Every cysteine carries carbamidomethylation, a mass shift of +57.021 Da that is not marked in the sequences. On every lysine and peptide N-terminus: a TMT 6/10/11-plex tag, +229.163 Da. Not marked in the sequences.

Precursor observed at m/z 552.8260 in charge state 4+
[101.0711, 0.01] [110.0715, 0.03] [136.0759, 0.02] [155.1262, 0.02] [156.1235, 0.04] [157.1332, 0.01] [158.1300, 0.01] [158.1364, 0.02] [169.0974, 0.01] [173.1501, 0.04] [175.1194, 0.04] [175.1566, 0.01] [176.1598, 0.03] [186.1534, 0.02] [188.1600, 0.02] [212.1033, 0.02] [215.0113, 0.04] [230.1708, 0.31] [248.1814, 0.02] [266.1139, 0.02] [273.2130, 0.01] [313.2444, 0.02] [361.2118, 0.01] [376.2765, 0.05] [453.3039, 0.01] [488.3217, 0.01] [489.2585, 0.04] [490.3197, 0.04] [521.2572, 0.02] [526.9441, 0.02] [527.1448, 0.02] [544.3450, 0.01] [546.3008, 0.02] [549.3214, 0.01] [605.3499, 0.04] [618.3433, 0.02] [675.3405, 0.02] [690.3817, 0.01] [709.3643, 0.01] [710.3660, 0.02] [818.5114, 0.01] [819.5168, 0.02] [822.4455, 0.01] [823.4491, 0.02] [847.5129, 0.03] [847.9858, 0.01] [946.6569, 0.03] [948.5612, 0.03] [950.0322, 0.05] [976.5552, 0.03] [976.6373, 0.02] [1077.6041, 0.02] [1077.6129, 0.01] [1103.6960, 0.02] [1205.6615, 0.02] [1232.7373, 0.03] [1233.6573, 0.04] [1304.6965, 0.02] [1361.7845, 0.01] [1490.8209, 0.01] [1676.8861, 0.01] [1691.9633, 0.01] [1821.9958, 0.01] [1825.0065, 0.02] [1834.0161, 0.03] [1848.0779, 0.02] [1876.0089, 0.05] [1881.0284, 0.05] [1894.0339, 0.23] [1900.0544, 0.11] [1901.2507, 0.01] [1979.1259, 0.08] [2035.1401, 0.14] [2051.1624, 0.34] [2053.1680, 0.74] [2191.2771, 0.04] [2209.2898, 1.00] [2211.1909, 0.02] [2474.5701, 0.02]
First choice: MKEEEQAGKNK [0.90]
Chemical formula: C84[13C]16H170N20[15N]4O28S
Precursor error: -0.3 ppm
Backbone bonds with an ion: 9 of 10
Taxon: Homo sapiens
Assigned peaks: 376.2765 y1+ | 490.3197 y2+ | 488.3217 y5++ | 1103.6960 y6+ | 1232.7373 y7+ | 1361.7845 y8+ | 1490.8209 y9+ | 1848.0779 y10+ | 361.2118 b1+ | 847.5129 b3+ | 976.5552 b4+ | 1233.6573 b6+ | 1304.6965 b7+ | 819.5168 a3+ | 948.5612 a4+ | 1205.6615 a6+ | 101.0711 Imm-Q | 230.1708 tag ion

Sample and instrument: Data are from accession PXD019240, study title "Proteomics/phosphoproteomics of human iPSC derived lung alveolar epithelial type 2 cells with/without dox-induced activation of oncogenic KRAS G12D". Sample source (organism): Homo sapiens. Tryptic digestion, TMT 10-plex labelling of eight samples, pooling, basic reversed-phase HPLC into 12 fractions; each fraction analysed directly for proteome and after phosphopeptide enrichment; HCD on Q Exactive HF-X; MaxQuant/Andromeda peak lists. Sample conditions: strain: iPSC line with NKX2-1 GFP and SFTPC tdTomato reporters; material: iPSC-derived alveolar epithelial type 2 cells; genotype: doxycycline-inducible KRAS G12D in AAVS1; extract: whole proteome; tmt mix: doxycycline vs vehicle. Enzyme used for proteolysis: trypsin. The mass spectrometer used for acquisition was Q Exactive HF-X. Multiply charged fragments may be listed at their singly charged m/z, since the data were charge-deconvoluted.